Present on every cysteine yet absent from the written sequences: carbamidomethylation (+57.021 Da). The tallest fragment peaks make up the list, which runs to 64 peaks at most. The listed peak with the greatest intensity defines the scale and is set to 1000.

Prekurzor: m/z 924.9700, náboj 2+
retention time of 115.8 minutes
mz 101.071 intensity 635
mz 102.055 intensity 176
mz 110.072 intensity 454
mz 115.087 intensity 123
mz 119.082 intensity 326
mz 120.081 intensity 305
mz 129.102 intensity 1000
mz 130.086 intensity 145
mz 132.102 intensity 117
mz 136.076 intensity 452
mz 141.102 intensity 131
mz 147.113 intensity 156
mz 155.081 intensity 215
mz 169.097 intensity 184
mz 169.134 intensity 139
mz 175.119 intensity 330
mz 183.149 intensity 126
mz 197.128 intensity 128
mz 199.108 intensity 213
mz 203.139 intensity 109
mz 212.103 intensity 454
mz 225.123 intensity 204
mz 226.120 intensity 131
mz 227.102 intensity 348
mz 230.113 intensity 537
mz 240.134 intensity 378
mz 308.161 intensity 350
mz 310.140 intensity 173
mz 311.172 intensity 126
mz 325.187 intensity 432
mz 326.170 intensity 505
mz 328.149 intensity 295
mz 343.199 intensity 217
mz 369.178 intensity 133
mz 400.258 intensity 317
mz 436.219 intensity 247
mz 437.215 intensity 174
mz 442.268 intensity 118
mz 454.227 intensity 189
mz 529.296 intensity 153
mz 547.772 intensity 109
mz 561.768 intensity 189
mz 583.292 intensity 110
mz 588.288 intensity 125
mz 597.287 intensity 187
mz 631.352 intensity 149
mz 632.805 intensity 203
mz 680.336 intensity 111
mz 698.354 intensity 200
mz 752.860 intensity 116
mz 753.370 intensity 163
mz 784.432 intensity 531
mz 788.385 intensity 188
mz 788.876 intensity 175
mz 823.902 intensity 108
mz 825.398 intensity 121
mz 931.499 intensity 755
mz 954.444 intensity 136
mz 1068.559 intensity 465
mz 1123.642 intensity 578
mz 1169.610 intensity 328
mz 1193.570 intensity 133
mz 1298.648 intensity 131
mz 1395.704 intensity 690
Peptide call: [Gln->pyro-Glu]-QLTQPETHFGREPAAAI, almost certain
Mods: cyclisation to pyroglutamate on the N-terminus | Molecular formula: C82H125N23O26 | Monoisotopic mass: 1847.9166 Da | Error: +4.8 ppm | Backbone bonds with an ion: 14 of 16 | Residues the ladder does not order: Q1-L2, R11-E12
Interpreted peaks: 101.071 imm Q, 102.055 imm E, 110.072 imm H, 120.081 imm F, 132.102 y1+, 197.128 a2+, 203.139 y2+, 225.123 b2+, 240.134 int. PAA, 308.161 b3-H2O+, 310.140 int. PET-H2O, 311.172 int. PAAA, 325.187 int. LTQ-H2O, 326.170 b3+, 328.149 int. PET, 343.199 int. LTQ, 369.178 int. EPAA, 436.219 b4-H2O+, 442.268 y5+, 454.227 b4+, 561.768 b10++, 680.336 b6+, 698.354 y13++, 752.860 b13++, 753.370 y14-H2O++, 784.432 y8+, 788.385 b14++, 823.902 b15++, 931.499 y9+, 1068.559 y10+, 1169.610 y11+, 1298.648 y12+, 1395.704 y13+

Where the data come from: The material is from Homo sapiens. Sample details: material: peripheral blood mononuclear cells; treatment: inflammatory stimulation plus dexamethasone; extract: nuclear proteins; method: Q Exactive LC-MS/MS. Spectra were acquired by HCD fragmentation.